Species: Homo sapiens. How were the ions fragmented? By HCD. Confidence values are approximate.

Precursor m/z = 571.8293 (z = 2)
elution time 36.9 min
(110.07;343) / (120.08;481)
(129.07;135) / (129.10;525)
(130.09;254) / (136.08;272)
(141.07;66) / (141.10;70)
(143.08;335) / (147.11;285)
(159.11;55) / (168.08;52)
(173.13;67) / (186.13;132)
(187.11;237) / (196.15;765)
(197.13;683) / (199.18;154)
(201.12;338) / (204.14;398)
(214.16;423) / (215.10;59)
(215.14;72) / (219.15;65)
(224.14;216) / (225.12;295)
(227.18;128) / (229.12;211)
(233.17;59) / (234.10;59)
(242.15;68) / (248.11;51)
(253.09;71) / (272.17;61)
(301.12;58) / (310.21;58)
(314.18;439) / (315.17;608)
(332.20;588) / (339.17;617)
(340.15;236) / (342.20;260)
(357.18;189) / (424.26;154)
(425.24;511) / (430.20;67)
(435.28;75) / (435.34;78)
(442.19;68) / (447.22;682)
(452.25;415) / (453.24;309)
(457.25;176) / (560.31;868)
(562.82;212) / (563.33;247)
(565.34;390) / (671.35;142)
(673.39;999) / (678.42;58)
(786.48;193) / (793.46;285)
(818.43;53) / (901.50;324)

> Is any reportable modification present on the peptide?
None.

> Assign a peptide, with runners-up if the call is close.
#1 QLDILIDQGK 99%

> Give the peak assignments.
129.10 y1-H2O
130.09 y1-NH3
147.11 y1
186.13 y2-H2O
187.11 y2-NH3
199.18 int. IL-CO
201.12 int. LD-CO
204.14 y2
214.16 a2
224.14 b2-H2O
225.12 b2-NH3
227.18 int. IL
229.12 int. LD
242.15 b2
301.12 int. DQG
314.18 y3-H2O
315.17 y3-NH3
332.20 y3
339.17 b3-H2O
340.15 b3-NH3
342.20 int. LDI
357.18 b3
430.20 y4-NH3
447.22 y4
452.25 b4-H2O
453.24 b4-NH3
560.31 y5
562.82 prec-H2O++
563.33 prec-H2O++ iso1
565.34 b5-H2O
673.39 y6
678.42 b6-H2O
786.48 y7
901.50 y8

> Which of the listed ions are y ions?
y1, y2, y3, y4, y5, y6, y7 and y8.

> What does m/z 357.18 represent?
The ion observed at m/z 357.18 is b3. It represents the first 3 residues (QLD), charge 1+.

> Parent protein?
S-formylglutathione hydrolase (ESD, P10768), residues 215 to 224.